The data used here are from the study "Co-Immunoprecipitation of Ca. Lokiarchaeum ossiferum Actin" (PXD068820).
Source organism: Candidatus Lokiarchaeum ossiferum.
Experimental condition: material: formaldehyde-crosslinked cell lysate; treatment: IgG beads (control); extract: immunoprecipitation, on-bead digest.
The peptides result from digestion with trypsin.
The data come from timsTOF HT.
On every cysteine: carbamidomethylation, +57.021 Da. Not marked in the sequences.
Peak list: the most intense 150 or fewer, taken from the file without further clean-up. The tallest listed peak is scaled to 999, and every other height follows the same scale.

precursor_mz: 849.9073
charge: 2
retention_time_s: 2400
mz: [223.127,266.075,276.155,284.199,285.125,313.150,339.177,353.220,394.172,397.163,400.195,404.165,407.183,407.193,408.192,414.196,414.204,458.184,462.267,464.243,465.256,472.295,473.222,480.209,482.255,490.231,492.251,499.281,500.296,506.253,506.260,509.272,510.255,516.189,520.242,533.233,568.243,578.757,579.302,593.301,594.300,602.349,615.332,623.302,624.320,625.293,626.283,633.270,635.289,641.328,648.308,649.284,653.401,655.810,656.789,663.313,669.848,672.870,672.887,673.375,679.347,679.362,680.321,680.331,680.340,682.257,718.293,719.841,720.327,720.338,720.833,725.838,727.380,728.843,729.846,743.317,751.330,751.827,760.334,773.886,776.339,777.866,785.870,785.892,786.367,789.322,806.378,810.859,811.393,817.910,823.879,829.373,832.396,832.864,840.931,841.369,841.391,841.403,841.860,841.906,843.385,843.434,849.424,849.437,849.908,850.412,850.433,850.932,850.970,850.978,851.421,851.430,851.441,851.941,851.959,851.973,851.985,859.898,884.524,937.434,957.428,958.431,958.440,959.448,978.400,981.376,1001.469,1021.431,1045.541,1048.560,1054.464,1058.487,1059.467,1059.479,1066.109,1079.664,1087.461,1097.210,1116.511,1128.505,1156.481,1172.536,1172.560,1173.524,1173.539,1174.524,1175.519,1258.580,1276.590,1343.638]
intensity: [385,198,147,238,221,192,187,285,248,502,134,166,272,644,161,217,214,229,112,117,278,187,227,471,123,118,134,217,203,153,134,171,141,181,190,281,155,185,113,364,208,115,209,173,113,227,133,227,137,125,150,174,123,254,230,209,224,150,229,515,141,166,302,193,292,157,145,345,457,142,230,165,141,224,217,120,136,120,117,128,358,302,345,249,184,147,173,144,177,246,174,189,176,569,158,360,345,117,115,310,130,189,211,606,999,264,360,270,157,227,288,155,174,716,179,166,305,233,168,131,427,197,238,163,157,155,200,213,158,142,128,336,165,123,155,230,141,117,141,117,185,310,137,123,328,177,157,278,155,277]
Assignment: ELNGLNTNYSSVMEK - confident
PTMs: none | Elemental formula: C71H115N19O27S | Error: +4.1 ppm | Bond coverage: 11 of 14 | Source protein: Chromosome partition protein Smc (NEF87_003143, A0ABY6HTL7) | Protein positions: 41-55 | Taxon: Candidatus Lokiarchaeum
Matched peaks: y2 276.155, y3 407.193, y4 506.260, y5 593.301, y6 680.331, y7 843.385, y8 957.428, y9 1058.487, y10 1172.536, y13 2+ 728.843, b4 414.196, b6 641.328, y6-NH3 663.313, y13-H2O 2+ 719.841, y13-NH3 2+ 720.327, b5-H2O 509.272, b5-NH3 510.255, b9-H2O 1001.469, p-NH3 2+ 841.391, p 2+ 849.908, y5 isotope 594.300, y13-H2O 2+ isotope 720.338, y13-NH3 2+ isotope 720.833, p 2+ isotope 850.412, y8 isotope 958.431, y8 isotope 958.440, y8 2nd isotope 959.448, y10 isotope 1173.539